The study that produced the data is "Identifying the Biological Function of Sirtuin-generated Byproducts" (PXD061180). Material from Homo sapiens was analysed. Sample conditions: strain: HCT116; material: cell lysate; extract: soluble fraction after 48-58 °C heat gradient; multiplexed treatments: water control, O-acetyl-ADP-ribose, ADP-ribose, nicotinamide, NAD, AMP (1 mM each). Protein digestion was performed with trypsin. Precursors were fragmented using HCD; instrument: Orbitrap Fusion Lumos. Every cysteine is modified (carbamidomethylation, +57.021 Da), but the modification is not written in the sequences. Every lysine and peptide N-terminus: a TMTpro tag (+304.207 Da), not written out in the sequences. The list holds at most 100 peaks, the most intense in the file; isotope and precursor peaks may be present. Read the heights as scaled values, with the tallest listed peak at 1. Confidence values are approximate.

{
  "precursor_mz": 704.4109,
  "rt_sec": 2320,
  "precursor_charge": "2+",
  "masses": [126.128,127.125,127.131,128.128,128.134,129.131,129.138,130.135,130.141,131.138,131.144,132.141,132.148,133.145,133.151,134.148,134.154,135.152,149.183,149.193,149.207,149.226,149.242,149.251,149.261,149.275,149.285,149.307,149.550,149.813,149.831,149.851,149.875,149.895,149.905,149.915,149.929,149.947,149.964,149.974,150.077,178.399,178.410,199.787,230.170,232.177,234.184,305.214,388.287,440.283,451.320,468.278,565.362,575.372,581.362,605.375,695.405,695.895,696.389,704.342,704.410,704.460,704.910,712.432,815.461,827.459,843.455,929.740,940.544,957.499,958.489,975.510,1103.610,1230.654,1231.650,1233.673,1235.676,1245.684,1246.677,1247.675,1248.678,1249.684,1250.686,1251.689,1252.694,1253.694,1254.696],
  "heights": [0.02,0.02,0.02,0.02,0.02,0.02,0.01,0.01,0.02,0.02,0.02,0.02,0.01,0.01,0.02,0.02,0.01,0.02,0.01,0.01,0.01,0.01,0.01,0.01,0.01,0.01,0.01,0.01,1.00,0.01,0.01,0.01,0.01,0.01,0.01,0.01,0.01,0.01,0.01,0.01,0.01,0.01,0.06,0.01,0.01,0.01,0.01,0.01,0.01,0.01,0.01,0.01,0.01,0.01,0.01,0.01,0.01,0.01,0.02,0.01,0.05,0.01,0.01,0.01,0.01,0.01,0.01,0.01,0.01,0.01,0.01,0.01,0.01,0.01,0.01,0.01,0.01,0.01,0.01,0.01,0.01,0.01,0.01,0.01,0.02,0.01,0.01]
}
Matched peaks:
- y1 +K, 451.320
- y3 +GG, 565.362
- y4 +F, 712.432
- y5 +D, 827.459
- y6 +L, 940.544
- b1 +Y, 468.278
- b2 +L, 581.362
- b3 +D, 696.389
- b4 +F, 843.455
- b6 +GG, 957.499
- a1, 440.283
- a4, 815.461
- prec-H2O^2, 695.405
- prec-NH3^2, 695.895
- prec^2, 704.410
- tag ion, 305.214
- tag reporter, 126.128
- tag reporter, 127.125
- tag reporter, 127.131
- tag reporter, 128.128
- tag reporter, 128.134
- tag reporter, 129.131
- tag reporter, 129.138
- tag reporter, 130.135
- tag reporter, 130.141
- tag reporter, 131.138
- tag reporter, 131.144
- tag reporter, 132.141
- tag reporter, 132.148
- tag reporter, 133.145
- tag reporter, 133.151
- tag reporter, 134.148
- tag reporter, 134.154
- tag reporter, 135.152
- prec^2 iso1, 704.910
ID: YLDFGGK (very low, 25%) or YIDFGGK (very low, 25%)
Mass alone cannot separate the I and L versions.